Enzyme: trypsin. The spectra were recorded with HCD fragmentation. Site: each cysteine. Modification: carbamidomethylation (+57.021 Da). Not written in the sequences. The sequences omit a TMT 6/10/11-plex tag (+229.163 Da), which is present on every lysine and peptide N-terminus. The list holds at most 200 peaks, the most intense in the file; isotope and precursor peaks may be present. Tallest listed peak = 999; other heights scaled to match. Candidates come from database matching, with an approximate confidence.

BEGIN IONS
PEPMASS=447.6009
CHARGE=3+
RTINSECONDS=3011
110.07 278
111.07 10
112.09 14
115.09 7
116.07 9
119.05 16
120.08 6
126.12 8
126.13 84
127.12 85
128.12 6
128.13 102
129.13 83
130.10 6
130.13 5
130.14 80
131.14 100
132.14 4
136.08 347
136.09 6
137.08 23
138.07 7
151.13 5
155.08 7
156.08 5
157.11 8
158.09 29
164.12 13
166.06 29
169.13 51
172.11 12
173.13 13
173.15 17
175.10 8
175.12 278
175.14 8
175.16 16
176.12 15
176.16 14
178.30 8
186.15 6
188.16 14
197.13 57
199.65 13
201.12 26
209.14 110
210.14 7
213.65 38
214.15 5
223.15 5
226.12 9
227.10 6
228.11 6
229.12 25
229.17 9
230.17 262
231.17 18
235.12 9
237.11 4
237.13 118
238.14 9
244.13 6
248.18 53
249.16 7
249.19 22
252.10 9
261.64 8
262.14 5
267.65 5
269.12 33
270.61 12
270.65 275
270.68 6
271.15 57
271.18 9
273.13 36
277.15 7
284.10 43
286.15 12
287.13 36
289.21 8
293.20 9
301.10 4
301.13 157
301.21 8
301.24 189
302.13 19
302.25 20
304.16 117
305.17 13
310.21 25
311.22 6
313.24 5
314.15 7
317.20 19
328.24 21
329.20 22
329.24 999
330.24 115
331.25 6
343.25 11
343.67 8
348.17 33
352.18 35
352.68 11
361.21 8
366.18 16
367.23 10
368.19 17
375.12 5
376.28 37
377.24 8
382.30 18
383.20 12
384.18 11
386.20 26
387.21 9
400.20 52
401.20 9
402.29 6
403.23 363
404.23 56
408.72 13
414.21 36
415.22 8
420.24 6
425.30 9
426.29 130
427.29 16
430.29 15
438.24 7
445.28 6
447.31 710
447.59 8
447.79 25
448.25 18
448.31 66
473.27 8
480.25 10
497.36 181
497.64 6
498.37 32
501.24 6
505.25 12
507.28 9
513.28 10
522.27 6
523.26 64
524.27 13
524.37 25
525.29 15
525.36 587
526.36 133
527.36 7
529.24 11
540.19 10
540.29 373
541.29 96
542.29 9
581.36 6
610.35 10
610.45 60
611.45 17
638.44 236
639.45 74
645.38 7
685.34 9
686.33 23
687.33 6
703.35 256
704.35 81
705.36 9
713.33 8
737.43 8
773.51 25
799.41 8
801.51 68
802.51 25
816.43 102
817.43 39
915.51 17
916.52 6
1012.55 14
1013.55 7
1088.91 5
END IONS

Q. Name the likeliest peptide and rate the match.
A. VPVLYHVER
How sure: very high

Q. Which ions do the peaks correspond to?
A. 110.07 = imm. H, 111.07 = imm. H 13C, 112.09 = imm. R-NH3, 126.12 = reporter, 126.13 = reporter, 127.12 = reporter, 128.12 = reporter, 128.13 = reporter, 129.13 = reporter, 130.13 = reporter, 130.14 = reporter, 131.14 = reporter, 132.14 = reporter 13C, 136.08 = imm. Y, 137.08 = imm. Y 13C, 157.11 = y(1)-H2O, 158.09 = y(1)-NH3, 169.13 = int. PV-CO, 175.12 = y(1), 176.12 = y(1) 13C, 197.13 = int. PV, 201.12 = int. VE-CO, 209.14 = int. HV-CO, 210.14 = int. HV-CO 13C, 229.12 = int. VE, 230.17 = tag ion, 231.17 = tag ion 13C, 237.13 = int. HV, 238.14 = int. HV 13C, 249.16 = int. LY-CO, 261.64 = y(4)-H2O²⁺, 262.14 = y(4)-NH3²⁺, 270.65 = y(4)²⁺, 271.15 = y(4)²⁺ 13C, 273.13 = int. YH-CO, 277.15 = int. LY, 286.15 = y(2)-H2O, 287.13 = y(2)-NH3, 301.13 = int. YH, 301.24 = a(1), 302.13 = int. YH 13C, 302.25 = a(1) 13C, 304.16 = y(2), 305.17 = y(2) 13C, 310.21 = int. PVL, 311.22 = int. PVL 13C, 329.24 = b(1), 330.24 = b(1) 13C, 331.25 = b(1) 13C2, 343.67 = y(5)-NH3²⁺, 348.17 = int. HVE-H2O, 352.18 = y(5)²⁺, 352.68 = y(5)²⁺ 13C, 366.18 = int. HVE, 386.20 = y(3)-NH3, 387.21 = y(3)-NH3 13C, 400.20 = int. YHV, 401.20 = int. YHV 13C, 403.23 = y(3), 404.23 = y(3) 13C, 408.72 = y(6)²⁺, 414.21 = int. LYH, 415.22 = int. LYH 13C, 426.29 = b(2), 427.29 = b(2) 13C, 473.27 = int. PVLY, 497.36 = a(3), 498.37 = a(3) 13C, 513.28 = int. VLYH, 523.26 = y(4)-NH3, 524.27 = y(4)-NH3 13C, 525.36 = b(3), 526.36 = b(3) 13C, 527.36 = b(3) 13C2, 529.24 = int. YHVE, 540.29 = y(4), 541.29 = y(4) 13C, 542.29 = y(4) 13C2, 610.45 = a(4), 611.45 = a(4) 13C, 638.44 = b(4), 639.45 = b(4) 13C, 685.34 = y(5)-H2O, 686.33 = y(5)-NH3, 687.33 = y(5)-NH3 13C, 703.35 = y(5), 704.35 = y(5) 13C, 705.36 = y(5) 13C2, 773.51 = a(5), 799.41 = y(6)-NH3, 801.51 = b(5), 802.51 = b(5) 13C, 816.43 = y(6), 817.43 = y(6) 13C, 915.51 = y(7), 916.52 = y(7) 13C, 1012.55 = y(8), 1013.55 = y(8) 13C